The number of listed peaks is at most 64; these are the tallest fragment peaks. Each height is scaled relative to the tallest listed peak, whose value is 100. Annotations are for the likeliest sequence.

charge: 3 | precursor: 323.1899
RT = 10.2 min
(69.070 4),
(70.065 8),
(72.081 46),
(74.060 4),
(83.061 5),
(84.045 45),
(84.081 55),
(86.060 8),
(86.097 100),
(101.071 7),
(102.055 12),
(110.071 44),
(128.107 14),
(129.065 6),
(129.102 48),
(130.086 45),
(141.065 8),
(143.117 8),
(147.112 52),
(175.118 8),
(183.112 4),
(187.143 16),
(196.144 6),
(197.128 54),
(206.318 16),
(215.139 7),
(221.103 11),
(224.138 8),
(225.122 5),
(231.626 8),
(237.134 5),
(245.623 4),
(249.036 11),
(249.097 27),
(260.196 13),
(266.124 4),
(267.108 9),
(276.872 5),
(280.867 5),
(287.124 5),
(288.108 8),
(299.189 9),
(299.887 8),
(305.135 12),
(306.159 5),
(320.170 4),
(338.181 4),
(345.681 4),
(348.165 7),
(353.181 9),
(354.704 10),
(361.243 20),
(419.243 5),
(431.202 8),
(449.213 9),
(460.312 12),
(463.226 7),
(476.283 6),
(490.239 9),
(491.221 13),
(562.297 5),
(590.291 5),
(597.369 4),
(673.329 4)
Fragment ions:
ion	m/z
y1 +K	147.112
y1^2+	74.060
y2 +I	260.196
y3 +T	361.243
y4 +V	460.312
y5 +H	597.369
y5^2+	299.189
y1-18	129.102
y1-17	130.086
y6-18^2+	354.704
b2-18	224.138
b2-17	225.122
b3-18	353.181
b4-18	490.239
b4-17	491.221
b4-18^2+	245.623
b5-17	590.291
b6-18^2+	345.681
a1	101.071
int TI-28	187.143
int TI-18	197.128
int TI	215.139
int HV	237.134
int EH-18	249.097
int EH	267.108
int HVT-18	320.170
int HVT	338.181
imm. V	72.081
imm. E-18	84.045
imm. K-17	84.081
imm. L/I	86.097
imm. E	102.055
imm. H	110.071
Rank 1: QLEHVTIK (confidence 99%)
Modified residues: none; Elemental formula: C43H74N12O13; Calculated mass: 966.5498 Da; Share of listed intensity explained: 76%; Backbone bonds with an ion: 5 of 7; Protein: Laforin (Epm2a, Q9WUA5); Neutral mass: 966.548 Da

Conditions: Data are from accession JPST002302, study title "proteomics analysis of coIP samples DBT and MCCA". Organism(s): Mus musculus. Conditions of this sample: genotype: wild type; treatment: IgG control pull-down. Peptides were produced with trypsin as the protease. Spectra from Q Exactive, fragmentation method HCD.